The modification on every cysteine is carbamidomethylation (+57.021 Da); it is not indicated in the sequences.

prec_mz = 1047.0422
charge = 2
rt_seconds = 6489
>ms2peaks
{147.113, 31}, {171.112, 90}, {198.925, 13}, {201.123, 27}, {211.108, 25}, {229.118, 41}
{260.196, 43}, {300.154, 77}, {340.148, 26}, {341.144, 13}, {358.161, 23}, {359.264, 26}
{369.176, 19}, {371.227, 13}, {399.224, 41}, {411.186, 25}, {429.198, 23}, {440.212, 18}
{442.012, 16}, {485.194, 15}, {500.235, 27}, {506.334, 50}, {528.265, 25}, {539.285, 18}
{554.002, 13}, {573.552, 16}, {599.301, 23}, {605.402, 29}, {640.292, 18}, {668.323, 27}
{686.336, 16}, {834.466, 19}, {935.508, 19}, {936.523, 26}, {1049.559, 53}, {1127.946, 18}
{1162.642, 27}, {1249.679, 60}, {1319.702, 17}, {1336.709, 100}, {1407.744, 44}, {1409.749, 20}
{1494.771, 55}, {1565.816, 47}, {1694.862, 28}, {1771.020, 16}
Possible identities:
1. AVEVEASASSLNTNDVFVLK - near certain, 99%
PTMs: none
Formula: C91H149N23O33
Error: +0.5 ppm
Explained intensity: 78%
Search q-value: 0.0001
Protein match: Scinderin like b (scinlb, A0A671XTT5)
Location: 569-588
Neutral mass: 2092.070 Da
Stretches of unproven order: A1-V2, N14-D15
Matched peaks: 1336.709 = y12; 171.112 = b2; 300.154 = b3; 1249.679 = y11; 1494.771 = y14; 1049.559 = y9; 506.334 = y4; 1565.816 = y15; 1407.744 = y13; 260.196 = y2; 229.118 = int VE; 399.224 = b4; 147.113 = y1; 605.402 = y5; 1694.862 = y16; 201.123 = int SL; 668.323 = b7-H2O; 1162.642 = y10; 359.264 = y3; 340.148 = int EVE-H2O; 528.265 = b5; 211.108 = int VE-H2O; 358.161 = int EVE; 599.301 = b6; 429.198 = int EVEA; 834.466 = y7; 935.508 = y8; 686.336 = b7; 371.227 = a4

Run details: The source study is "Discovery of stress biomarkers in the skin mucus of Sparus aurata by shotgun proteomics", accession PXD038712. Organism: Sparus aurata. Proteolytic enzyme: trypsin. Instrument used: Q Exactive.